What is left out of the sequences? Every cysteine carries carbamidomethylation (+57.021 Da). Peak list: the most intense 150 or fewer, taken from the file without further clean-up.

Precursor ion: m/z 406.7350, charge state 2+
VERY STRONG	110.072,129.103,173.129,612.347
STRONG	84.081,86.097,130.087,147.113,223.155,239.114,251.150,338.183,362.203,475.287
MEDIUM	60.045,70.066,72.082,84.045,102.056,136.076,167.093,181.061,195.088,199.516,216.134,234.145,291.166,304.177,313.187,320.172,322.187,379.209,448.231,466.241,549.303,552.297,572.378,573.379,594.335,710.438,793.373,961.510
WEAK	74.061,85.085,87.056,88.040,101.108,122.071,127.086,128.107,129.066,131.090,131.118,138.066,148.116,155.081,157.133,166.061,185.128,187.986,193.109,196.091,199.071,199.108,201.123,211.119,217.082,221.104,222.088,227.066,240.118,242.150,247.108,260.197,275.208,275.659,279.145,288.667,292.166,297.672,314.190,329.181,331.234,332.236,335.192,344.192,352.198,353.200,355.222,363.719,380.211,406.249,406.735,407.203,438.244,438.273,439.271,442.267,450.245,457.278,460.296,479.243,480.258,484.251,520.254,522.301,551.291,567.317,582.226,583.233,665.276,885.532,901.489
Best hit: SIHLAGSK [firm]
Modifications: none; Calculated mass: 811.4552 Da; Share of listed intensity explained: 70%; Observed mass: 811.455 Da
Peak assignments:
ion	m/z
y_6	612.347
a_2	173.129
y_1-H2O	129.103
imm(H)	110.072
imm(K-NH3)	84.081
y_5	475.287
imm(L/I)	86.097
y_1	147.113
y_4	362.203
y_1-NH3	130.087
int. IH	251.150
b_3	338.183
int. IH-CO	223.155
y_3	291.166
b_3-H2O	320.172
y_2	234.145
int. HLAG	379.209
a_1	60.045
y_6-H2O	594.335
int. HLA	322.187
y_2-H2O	216.134
int. LAG	242.150
y_6-H2O 2+	297.672
int. LA	185.128
imm(K)	101.108
b_2	201.123
y_4-H2O	344.192
y_5-H2O	457.278
precursor 2+	406.735
imm(K-NH3) 13C	85.085
y_1-NH3 13C	131.090
int. LA-CO	157.133
int. LAGS	329.181
int. AG	129.066
b_5	522.301
y_1 13C	148.116
int. HLAG 13C	380.211

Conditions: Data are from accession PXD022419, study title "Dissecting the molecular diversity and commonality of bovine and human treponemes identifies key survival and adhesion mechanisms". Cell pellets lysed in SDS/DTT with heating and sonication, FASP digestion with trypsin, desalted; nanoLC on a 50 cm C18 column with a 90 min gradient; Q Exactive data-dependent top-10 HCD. Sample conditions: organism: Treponema phagedenis; material: cell pellet. The enzyme used for digestion was trypsin. Analysis was carried out on Q Exactive.